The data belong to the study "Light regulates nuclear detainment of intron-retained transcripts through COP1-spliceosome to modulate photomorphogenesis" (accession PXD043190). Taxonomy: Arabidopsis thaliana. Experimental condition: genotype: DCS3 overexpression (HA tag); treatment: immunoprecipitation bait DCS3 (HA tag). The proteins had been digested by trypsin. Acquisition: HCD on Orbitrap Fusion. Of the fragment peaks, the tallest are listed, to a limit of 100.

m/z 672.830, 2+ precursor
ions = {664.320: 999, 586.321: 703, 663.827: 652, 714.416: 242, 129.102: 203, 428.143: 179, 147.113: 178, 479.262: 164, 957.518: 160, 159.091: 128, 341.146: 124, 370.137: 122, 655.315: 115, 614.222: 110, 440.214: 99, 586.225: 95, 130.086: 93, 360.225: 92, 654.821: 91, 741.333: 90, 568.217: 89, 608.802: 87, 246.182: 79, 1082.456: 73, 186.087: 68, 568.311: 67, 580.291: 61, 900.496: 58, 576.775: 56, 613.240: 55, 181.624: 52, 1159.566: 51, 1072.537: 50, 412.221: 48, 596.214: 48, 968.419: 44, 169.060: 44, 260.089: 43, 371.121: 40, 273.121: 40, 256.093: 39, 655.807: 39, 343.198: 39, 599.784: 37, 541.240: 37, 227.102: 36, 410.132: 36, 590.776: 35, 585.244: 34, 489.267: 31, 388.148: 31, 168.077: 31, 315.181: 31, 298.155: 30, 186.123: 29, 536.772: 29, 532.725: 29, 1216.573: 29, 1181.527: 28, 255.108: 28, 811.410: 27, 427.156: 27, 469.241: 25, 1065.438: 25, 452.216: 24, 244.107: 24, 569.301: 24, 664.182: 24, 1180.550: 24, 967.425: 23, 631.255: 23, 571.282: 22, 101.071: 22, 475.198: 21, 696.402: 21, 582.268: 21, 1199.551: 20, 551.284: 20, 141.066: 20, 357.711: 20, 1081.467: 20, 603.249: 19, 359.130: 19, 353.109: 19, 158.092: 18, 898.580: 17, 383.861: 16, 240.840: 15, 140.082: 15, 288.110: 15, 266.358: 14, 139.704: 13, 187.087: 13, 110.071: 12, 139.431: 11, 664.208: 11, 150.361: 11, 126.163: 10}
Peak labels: [(147.113, "y1"), (246.182, "y2"), (360.225, "y3"), (489.267, "y4"), (586.321, "y5"), (714.416, "y6"), (357.711, "y6^2+"), (900.496, "y7"), (957.518, "y8"), (479.262, "y8^2+"), (1072.537, "y9"), (536.772, "y9^2+"), (1159.566, "y10"), (580.291, "y10^2+"), (608.802, "y11^2+"), (186.087, "b2"), (273.121, "b3"), (388.148, "b4"), (631.255, "b6"), (599.784, "b11^2+"), (129.102, "y1-18"), (130.086, "y1-17"), (343.198, "y3-17"), (568.311, "y5-18"), (569.301, "y5-17"), (696.402, "y6-18"), (571.282, "y10-18^2+"), (168.077, "b2-18"), (169.060, "b2-17"), (255.108, "b3-18"), (256.093, "b3-17"), (370.137, "b4-18"), (371.121, "b4-17"), (427.156, "b5-18"), (428.143, "b5-17"), (613.240, "b6-18"), (614.222, "b6-17"), (741.333, "b7-18"), (967.425, "b9-18"), (968.419, "b9-17"), (1081.467, "b10-18"), (1082.456, "b10-17"), (541.240, "b10-18^2+"), (1180.550, "b11-18"), (1181.527, "b11-17"), (590.776, "b11-18^2+"), (101.071, "a1"), (158.092, "a2"), (603.249, "a6"), (663.827, "precursor-18^2+"), (664.320, "precursor-17^2+"), (227.102, "PE internal"), (244.107, "GW internal"), (260.089, "GSD internal"), (315.181, "WK internal"), (341.146, "PEN internal"), (440.214, "PENV internal"), (469.241, "KPEN internal"), (159.091, "imm. W")]
Sequence: QGSDGWKPENVK [99%]
Modifications: none
Chemical formula: C58H89N17O20
Theoretical neutral mass: 1343.6470 Da
Bonds covered: 11 of 11
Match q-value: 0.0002
Residues whose order the peaks leave open: none